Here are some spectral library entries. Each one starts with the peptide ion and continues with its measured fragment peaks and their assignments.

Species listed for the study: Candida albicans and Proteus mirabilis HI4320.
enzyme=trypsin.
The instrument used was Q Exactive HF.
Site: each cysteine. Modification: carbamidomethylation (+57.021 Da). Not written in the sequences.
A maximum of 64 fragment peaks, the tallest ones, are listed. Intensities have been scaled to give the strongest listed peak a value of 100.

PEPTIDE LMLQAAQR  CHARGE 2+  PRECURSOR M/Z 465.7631
120.081 8
124.112 16
125.330 2
129.102 24
130.086 6
131.118 7
136.076 5
141.066 2
143.117 3
147.113 7
155.082 2
158.092 8 y1-NH3
159.077 3
159.091 3
159.113 2
169.098 3
169.133 100
172.116 3
173.093 2
175.118 31 y1
182.092 2
183.113 2
193.462 2
197.128 5
199.321 2
200.103 6 internal-QA
215.139 5
217.062 3
217.082 3
217.137 58 a2
225.123 3
226.120 2
226.156 2
228.105 2
242.150 12 internal-LQ
245.132 21 b2
261.156 3
268.140 4
269.125 4
271.140 6 internal-QAA
286.150 10 y2-NH3
299.140 2
303.177 2 y2
313.188 6 internal-LQA
340.161 3
354.133 2
357.187 5 y3-NH3
374.216 8 y3
384.226 2 internal-LQAA
428.221 3 y4-NH3
445.251 34 y4
541.345 6
555.300 4
556.284 10 y5-NH3
573.310 30 y5
631.596 2
651.359 3
669.367 2 y6-NH3
686.392 53 y6
702.375 2
817.435 16 y7
ID confidence: very strong

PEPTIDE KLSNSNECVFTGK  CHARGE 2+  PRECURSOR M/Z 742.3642
120.081 21 imm F
129.102 100 y1-H2O
130.086 11 y1-NH3
133.043 4 imm C(cam)
139.514 2
141.102 3
147.113 18 y1
152.355 3
171.113 3
175.118 3
186.124 11 y2-H2O
187.107 4 y2-NH3
197.103 3
197.164 10
204.134 32 y2
208.070 3
217.897 3
221.130 3
224.176 6 b2-H2O
225.098 15
225.158 3 b2-NH3
232.112 3 internal-CV-CO
232.984 2
242.186 8 b2
244.092 3 internal-NE
252.106 3
253.088 2
260.105 5 internal-CV
262.140 4
270.958 2
287.170 3 y3-H2O
290.077 2
305.182 27 y3
322.108 3
340.121 4
349.129 3
411.156 3
412.170 3
434.240 5 y4-H2O
452.251 22 y4
471.287 5
497.158 2
519.753 3
532.196 3
551.313 5 y5
687.237 3
711.349 9 y6
757.362 3
773.373 6 b7
842.393 3
1000.718 2
1004.480 4 a9
1032.472 4 b9
1033.475 5 b9 isotope
1041.482 3 y9
1179.551 3 b10
1242.545 5 y11
1243.528 4
ID confidence: very strong

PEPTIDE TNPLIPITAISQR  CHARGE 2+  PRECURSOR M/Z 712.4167
120.081 16
129.066 3
129.103 10
130.087 3
136.076 4
143.118 5
147.113 4
157.134 12
159.113 3
169.134 6
171.077 5
171.113 6
175.119 18 y1
183.149 31
185.129 10
187.108 3
187.145 6
188.104 2 a2
197.129 4
211.144 47
214.119 4
215.138 4
216.098 28 b2
235.108 3
239.114 10
242.117 4
242.150 10
258.143 4
263.103 4
271.141 4
284.161 9
285.158 3 a3
288.205 6
310.151 12
312.155 3
312.192 4 internal-PIT
313.151 15 b3
313.223 4
319.112 4
324.228 6 internal-PLI
352.198 4
369.225 49
381.213 3
383.234 7
398.240 12 a4
409.207 9 b4-NH3
426.234 13 b4
496.312 3 internal-PITAI
506.271 3
574.333 3 y5
621.304 6
675.382 6 y6
757.366 5
788.463 3 y7
863.402 3
867.507 2 y8-H2O
868.490 4 y8-NH3
870.452 7
885.516 100 y8
978.425 3
998.601 8 y9
1083.559 5
1208.740 6 y11
1209.723 3
ID confidence: very strong